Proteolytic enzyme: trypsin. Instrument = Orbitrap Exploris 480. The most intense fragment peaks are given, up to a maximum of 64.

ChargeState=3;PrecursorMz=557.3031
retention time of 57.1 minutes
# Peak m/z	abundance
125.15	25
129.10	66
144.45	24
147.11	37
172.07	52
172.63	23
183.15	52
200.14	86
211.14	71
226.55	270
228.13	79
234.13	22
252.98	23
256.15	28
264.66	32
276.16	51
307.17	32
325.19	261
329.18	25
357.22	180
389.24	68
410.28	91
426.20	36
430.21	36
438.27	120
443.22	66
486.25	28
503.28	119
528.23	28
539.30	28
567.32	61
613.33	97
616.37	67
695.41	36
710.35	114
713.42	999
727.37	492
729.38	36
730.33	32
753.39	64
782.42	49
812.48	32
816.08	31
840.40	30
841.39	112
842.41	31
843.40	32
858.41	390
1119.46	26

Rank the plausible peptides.
KAENIGNMVPLNIEK
Assignment confidence: 0.99

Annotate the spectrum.
- y_1-H2O, 129.10
- y_1, 147.11
- int GN, 172.07
- int PL-CO, 183.15
- b_2, 200.14
- int PL, 211.14
- int NI, 228.13
- y_2, 276.16
- b_6 2+, 307.17
- int PLN, 325.19
- b_3, 329.18
- y_6 2+, 357.22
- y_3, 389.24
- b_4-NH3, 426.20
- int PLNI, 438.27
- b_4, 443.22
- y_4-NH3, 486.25
- y_4, 503.28
- int PLNIE, 567.32
- b_6, 613.33
- y_5, 616.37
- y_6-H2O, 695.41
- b_7-NH3, 710.35
- y_6, 713.42
- b_7, 727.37
- b_14-H2O 2+, 753.39
- y_7, 812.48
- b_8-H2O, 840.40
- b_8-NH3, 841.39
- b_8, 858.41

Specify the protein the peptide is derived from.
ABC transporter substrate-binding protein (ENU12_06595, A0A172T281, Fervidobacterium pennivorans), residues 78 to 92; number of other genes with the same peptide: 3.